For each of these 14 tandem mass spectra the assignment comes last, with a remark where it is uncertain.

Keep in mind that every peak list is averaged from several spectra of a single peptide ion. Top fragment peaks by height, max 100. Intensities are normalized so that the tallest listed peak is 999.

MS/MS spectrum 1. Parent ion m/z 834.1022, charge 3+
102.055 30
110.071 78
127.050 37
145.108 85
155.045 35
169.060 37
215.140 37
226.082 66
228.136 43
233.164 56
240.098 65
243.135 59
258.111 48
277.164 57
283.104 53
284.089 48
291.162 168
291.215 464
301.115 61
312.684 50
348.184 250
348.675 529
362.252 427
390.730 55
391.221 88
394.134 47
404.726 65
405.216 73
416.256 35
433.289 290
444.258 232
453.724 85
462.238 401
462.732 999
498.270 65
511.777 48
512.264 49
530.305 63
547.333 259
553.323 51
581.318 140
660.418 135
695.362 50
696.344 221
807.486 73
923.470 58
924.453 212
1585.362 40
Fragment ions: 291.215 y1, 362.252 y2, 433.289 y3, 547.333 y4, 660.418 y5, 807.486 y6, 444.258 b3, 581.318 b4, 291.162 b4++, 696.344 b5, 348.675 b5++, 405.216 b6++, 924.453 b7, 462.732 b7++, 512.264 b8++, 530.305 y4-NH3, 453.724 b7-H2O++, 553.323 a4, 215.140 internal LE-CO, 228.136 internal IN, 240.098 internal EQ-H2O, 243.135 internal LE, 258.111 internal EQ, 283.104 internal EGN-H2O, 301.115 internal EGN, 102.055 imm(E), 110.071 imm(H), 145.108 tag ion
Proposed sequence: (itraq4)-LGEHN(deam)IDVLEGNEQFINAAK(itraq4)
Confidence: 80%
Other contenders: (itraq4)-LGEHNIDVLEGN(deam)EQFINAAK(itraq4) (10%); (itraq4)-LGEHNIDVLEGNEQ(deam)FINAAK(itraq4) (10%)

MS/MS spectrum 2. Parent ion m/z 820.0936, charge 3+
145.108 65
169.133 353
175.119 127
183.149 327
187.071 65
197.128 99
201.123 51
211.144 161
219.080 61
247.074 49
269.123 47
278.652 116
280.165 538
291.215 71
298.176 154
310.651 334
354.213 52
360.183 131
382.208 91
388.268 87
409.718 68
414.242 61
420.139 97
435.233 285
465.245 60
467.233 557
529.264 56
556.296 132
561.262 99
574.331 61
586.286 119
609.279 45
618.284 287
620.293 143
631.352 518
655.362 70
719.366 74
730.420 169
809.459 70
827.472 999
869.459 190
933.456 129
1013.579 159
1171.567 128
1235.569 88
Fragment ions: 175.119 y1, 574.331 y6, 631.352 y7, 730.420 y8, 827.472 y9, 414.242 y9++, 1013.579 y11, 620.293 b4, 310.651 b4++, 719.366 b5, 360.183 b5++, 409.718 b6++, 933.456 b7, 467.233 b7++, 561.262 b9++, 1235.569 b10, 618.284 b10++, 809.459 y9-H2O, 556.296 b4-CH4SO, 655.362 b5-CH4SO, 869.459 b7-CH4SO, 1171.567 b10-CH4SO, 609.279 b10-H2O++, 169.133 internal VP-CO, 183.149 internal PL-CO, 197.128 internal VP, 201.123 internal LS, 211.144 internal PL, 219.080 internal DM-CO, 247.074 internal DM, 269.123 internal GNP, 280.165 internal PLS-H2O, 298.176 internal PLS, 382.208 internal GNPL, 145.108 tag ion
Proposed sequence: (itraq4)-RGM(ox)DVVDMGNPLSVPVGGATLGR
Confidence: 99%
Calculated monoisotopic mass: 2457.2590 Da | Protein's organism: Arabidopsis thaliana

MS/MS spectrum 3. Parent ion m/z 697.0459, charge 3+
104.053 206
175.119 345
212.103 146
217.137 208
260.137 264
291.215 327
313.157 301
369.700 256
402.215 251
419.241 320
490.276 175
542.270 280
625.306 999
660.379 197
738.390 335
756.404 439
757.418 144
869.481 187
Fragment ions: 175.119 y1, 419.241 y3, 490.276 y4, 660.379 y6, 260.137 b1, 542.270 b4, 756.404 b6, 869.481 b7, 402.215 y3-NH3, 625.306 b5-H2O, 738.390 b6-H2O, 212.103 internal PN, 104.053 imm(M), 757.418 b6 isotope
Proposed sequence: (itraq4)-DPNATIIMLGTGTGIAPFR
Confidence: 90%
Calculated monoisotopic mass: 2088.1159 Da | Protein's organism: Arabidopsis thaliana

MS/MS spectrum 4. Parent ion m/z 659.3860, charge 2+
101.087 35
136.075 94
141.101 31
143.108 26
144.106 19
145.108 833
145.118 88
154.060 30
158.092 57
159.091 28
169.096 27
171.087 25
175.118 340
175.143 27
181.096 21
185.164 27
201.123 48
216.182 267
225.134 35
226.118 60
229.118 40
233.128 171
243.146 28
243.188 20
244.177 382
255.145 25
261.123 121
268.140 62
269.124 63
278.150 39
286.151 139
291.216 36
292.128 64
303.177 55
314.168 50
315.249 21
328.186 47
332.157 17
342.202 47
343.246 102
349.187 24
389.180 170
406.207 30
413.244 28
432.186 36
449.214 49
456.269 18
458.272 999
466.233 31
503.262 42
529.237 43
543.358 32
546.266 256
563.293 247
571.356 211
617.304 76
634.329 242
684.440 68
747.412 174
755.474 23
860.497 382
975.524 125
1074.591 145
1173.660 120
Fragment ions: 175.118 y1, 303.177 y2, 563.293 y4, 634.329 y5, 747.412 y6, 860.497 y7, 975.524 y8, 1074.591 y9, 244.177 b1, 343.246 b2, 458.272 b3, 571.356 b4, 684.440 b5, 755.474 b6, 158.092 y1-NH3, 286.151 y2-NH3, 449.214 y3-NH3, 546.266 y4-NH3, 617.304 y5-NH3, 216.182 a1, 315.249 a2, 543.358 a4, 141.101 internal AP-CO, 169.096 internal AP, 201.123 internal DL-CO, 229.118 internal DL, 233.128 internal PY-CO, 261.123 internal PY, 292.128 internal YQ, 328.186 internal VDL, 332.157 internal APY, 342.202 internal DLL, 389.180 internal PYQ, 413.244 internal DLLA, 136.075 imm(Y), 145.108 tag ion
Proposed sequence: (itraq4)-VVDLLAPYQR
Confidence: 99%
Calculated monoisotopic mass: 1316.7574 Da

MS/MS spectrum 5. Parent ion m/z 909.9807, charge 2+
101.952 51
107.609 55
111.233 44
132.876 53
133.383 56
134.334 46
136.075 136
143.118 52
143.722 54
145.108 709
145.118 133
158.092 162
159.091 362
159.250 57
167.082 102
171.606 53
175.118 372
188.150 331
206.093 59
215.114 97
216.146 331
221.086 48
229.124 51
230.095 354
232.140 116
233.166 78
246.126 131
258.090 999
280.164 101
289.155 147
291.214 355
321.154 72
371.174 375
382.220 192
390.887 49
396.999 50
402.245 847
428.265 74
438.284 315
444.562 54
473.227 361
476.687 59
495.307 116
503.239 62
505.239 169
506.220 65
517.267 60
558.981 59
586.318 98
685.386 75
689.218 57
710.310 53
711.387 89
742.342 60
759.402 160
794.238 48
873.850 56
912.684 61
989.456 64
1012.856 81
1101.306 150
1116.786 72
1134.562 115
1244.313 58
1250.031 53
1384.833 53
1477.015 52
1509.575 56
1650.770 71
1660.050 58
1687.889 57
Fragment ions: 175.118 y1, 232.140 y2, 402.245 y4, 517.267 y5, 759.402 y7, 1134.562 y10, 216.146 b1, 473.227 b3, 586.318 b4, 685.386 b5, 158.092 y1-NH3, 215.114 y2-NH3, 188.150 a1, 371.174 internal PC(cam)I, 145.108 tag ion
Proposed sequence: (itraq4)-APC(cam)IVFIDEIDAVGR
Confidence: 99%
Calculated monoisotopic mass: 1817.9468 Da

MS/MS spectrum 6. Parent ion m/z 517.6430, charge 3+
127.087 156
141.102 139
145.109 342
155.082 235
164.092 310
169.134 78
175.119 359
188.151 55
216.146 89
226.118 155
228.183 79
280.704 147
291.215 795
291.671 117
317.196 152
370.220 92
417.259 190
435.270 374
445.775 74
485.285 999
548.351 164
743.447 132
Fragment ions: 291.215 y1, 435.270 y3, 548.351 y4, 216.146 b1, 317.196 b2, 485.285 b4, 417.259 y3-H2O, 188.151 a1, 127.087 internal GP-CO, 155.082 internal GP, 226.118 internal GPA, 145.109 tag ion
Proposed sequence: (itraq4)-ATPAPPVGPALGSK(itraq4)
Confidence: 90%
Calculated monoisotopic mass: 1549.9072 Da | Protein's organism: Arabidopsis thaliana

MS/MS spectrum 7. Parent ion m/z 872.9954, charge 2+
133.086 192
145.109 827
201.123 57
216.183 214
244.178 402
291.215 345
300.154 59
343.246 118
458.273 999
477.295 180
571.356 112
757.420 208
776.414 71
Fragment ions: 291.215 y1, 477.295 y2, 776.414 y5, 244.178 b1, 343.246 b2, 458.273 b3, 571.356 b4, 757.420 b6, 216.183 a1, 300.154 internal DLA, 145.109 tag ion
Proposed sequence: (itraq4)-VVDLADIVANNWK(itraq4)
Confidence: 99%
Calculated monoisotopic mass: 1743.9763 Da

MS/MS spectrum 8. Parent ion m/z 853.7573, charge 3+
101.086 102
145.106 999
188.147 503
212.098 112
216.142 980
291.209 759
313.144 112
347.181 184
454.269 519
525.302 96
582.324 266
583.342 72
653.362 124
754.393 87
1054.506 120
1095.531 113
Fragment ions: 291.209 y1, 454.269 y2, 525.302 y3, 582.324 y4, 653.362 y5, 1054.506 y9, 216.142 b1, 347.181 b2, 188.147 a1, 212.098 internal PN, 313.144 internal PNT, 145.106 tag ion
Proposed sequence: (itraq4)-AMPNTLM(ox)FRPADGNETAGAYK(itraq4)
Confidence: 90%
Calculated monoisotopic mass: 2558.2501 Da | Protein's organism: Arabidopsis thaliana

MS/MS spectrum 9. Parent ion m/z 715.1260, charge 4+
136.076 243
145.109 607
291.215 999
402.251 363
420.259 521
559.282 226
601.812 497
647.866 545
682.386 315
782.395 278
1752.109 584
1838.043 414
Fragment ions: 291.215 y1, 420.259 y2, 682.386 y4, 647.866 y9++, 559.282 b4, 601.812 b10++, 782.395 b13++, 402.251 y2-H2O, 136.076 imm(Y), 145.109 tag ion
Proposed sequence: (itraq4)-LEGDRESTLGFVDLLRDDYVEK(itraq4)
Confidence: 90%
Calculated monoisotopic mass: 2856.4749 Da | Protein's organism: Arabidopsis thaliana

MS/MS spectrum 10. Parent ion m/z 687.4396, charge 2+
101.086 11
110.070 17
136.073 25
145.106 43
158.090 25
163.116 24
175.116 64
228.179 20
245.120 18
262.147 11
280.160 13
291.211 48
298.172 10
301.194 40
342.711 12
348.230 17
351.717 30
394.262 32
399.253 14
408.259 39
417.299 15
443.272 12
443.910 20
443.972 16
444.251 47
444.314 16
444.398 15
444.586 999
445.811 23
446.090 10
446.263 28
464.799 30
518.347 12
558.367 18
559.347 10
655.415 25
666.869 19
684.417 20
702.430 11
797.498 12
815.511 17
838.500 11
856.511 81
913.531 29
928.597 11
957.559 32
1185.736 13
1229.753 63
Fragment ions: 175.116 y1, 262.147 y2, 446.263 y4, 559.347 y5, 856.511 y8, 957.559 y9, 417.299 b1, 518.347 b2, 702.430 b4, 815.511 b5, 408.259 b5++, 928.597 b6, 464.799 b6++, 158.090 y1-NH3, 245.120 y2-NH3, 838.500 y8-H2O, 684.417 b4-H2O, 797.498 b5-H2O, 399.253 b5-H2O++, 280.160 internal PSI-H2O, 298.172 internal PSI, 145.106 tag ion
Proposed sequence: (itraq4)-K(itraq4)TPSILALSR
Confidence: 99%
Calculated monoisotopic mass: 1372.8646 Da | Protein's organism: Arabidopsis thaliana

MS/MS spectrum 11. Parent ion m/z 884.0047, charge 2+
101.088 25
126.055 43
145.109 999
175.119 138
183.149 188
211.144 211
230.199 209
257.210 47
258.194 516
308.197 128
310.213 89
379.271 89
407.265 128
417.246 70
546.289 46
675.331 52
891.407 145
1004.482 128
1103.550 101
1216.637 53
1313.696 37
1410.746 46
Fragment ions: 175.119 y1, 417.246 y3, 546.289 y4, 675.331 y5, 891.407 y7, 1004.482 y8, 1103.550 y9, 1216.637 y10, 1313.696 y11, 1410.746 y12, 258.194 b1, 230.199 a1, 183.149 internal PL-CO, 211.144 internal PL, 308.197 internal PPL, 310.213 internal PLV, 407.265 internal VPPL, 145.109 tag ion
Proposed sequence: (itraq4)-IVPPLVISEEEIER
Confidence: 99%
Calculated monoisotopic mass: 1765.9948 Da | Protein's organism: Arabidopsis thaliana

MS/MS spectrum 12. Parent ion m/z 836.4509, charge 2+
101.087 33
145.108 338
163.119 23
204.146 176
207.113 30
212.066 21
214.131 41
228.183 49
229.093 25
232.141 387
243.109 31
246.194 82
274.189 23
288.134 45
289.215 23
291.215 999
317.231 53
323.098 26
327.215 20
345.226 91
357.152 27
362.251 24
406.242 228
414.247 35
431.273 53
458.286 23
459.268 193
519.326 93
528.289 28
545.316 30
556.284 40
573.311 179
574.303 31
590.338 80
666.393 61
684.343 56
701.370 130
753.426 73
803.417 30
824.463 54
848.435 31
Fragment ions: 291.215 y1, 406.242 y2, 519.326 y3, 666.393 y4, 753.426 y5, 824.463 y6, 232.141 b1, 345.226 b2, 459.268 b3, 573.311 b4, 701.370 b5, 848.435 b6, 274.189 y1-NH3, 327.215 b2-H2O, 556.284 b4-NH3, 684.343 b5-NH3, 204.146 a1, 317.231 a2, 431.273 a3, 545.316 a4, 229.093 internal NN, 243.109 internal NQ, 357.152 internal NNQ, 145.108 tag ion
Proposed sequence: (itraq4)-SLNNQFASFIDK(itraq4)
Confidence: 99%
Calculated monoisotopic mass: 1670.8872 Da

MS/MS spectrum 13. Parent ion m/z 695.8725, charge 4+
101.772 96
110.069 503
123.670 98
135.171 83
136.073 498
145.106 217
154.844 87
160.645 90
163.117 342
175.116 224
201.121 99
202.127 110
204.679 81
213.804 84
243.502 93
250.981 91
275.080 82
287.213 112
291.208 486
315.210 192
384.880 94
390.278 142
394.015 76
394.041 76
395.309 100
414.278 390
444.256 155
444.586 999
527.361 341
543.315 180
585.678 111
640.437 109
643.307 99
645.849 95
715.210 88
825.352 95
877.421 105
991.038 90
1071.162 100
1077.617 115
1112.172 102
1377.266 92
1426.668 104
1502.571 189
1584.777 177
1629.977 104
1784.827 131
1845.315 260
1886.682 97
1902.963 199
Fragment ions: 291.208 y1, 390.278 y2, 202.127 b1, 315.210 b2, 414.278 b3, 527.361 b4, 640.437 b5, 643.307 y9-H2O++, 287.213 a2, 110.069 imm(H), 136.073 imm(Y), 145.106 tag ion
Proposed sequence: (itraq4)-GLVLIAFSQYLQQC(cam)PFDEHVK(itraq4)
Confidence: 90%
Calculated monoisotopic mass: 2779.4611 Da

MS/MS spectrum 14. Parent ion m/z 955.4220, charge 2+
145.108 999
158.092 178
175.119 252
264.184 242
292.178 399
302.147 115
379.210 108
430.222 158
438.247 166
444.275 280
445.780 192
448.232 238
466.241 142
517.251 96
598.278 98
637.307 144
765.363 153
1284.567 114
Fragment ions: 175.119 y1, 637.307 y7, 765.363 y9, 1284.567 y16, 292.178 b1, 379.210 b2, 466.241 b3, 158.092 y1-NH3, 302.147 y3-NH3, 448.232 b3-H2O, 264.184 a1, 438.247 a3, 145.108 tag ion
Proposed sequence: (itraq4)-FSSC(cam)GGGGGSFGAGGGFGSR
Confidence: 90%
Calculated monoisotopic mass: 1908.8295 Da

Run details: Species sampled: Arabidopsis thaliana. The method of fragmentation was HCD.